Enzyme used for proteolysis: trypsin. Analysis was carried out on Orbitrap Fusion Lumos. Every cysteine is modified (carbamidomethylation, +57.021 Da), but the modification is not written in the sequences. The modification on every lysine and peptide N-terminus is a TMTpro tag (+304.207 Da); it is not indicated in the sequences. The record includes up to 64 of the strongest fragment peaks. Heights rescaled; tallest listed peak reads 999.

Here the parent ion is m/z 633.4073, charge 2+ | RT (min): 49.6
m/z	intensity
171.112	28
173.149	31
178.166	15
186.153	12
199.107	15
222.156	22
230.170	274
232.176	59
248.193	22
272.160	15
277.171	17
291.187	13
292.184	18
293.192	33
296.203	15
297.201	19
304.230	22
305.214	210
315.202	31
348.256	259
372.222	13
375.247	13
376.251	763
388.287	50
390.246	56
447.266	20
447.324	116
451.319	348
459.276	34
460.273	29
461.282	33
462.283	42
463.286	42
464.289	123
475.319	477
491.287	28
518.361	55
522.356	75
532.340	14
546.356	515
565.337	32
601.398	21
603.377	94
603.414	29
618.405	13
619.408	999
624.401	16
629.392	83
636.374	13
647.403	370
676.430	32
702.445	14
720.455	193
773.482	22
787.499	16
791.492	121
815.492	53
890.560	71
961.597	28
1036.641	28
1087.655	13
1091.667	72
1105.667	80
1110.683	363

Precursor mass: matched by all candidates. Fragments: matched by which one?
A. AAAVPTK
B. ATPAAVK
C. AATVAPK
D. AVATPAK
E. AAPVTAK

The answer is D.

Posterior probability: 99%
Fragment ions:
mz,ion
171.112,int VA
199.107,int TP
272.160,int VAT
305.214,intact tag
348.256,a1
376.251,b1
447.324,a2
451.319,y1
475.319,b2
518.361,a3
522.356,y2
546.356,b3
601.398,y3-H2O
619.408,y3
624.401,parent-H2O^2+
629.392,b4-H2O
647.403,b4
702.445,y4-H2O
720.455,y4
773.482,y5-H2O
787.499,a6
791.492,y5
815.492,b6
890.560,y6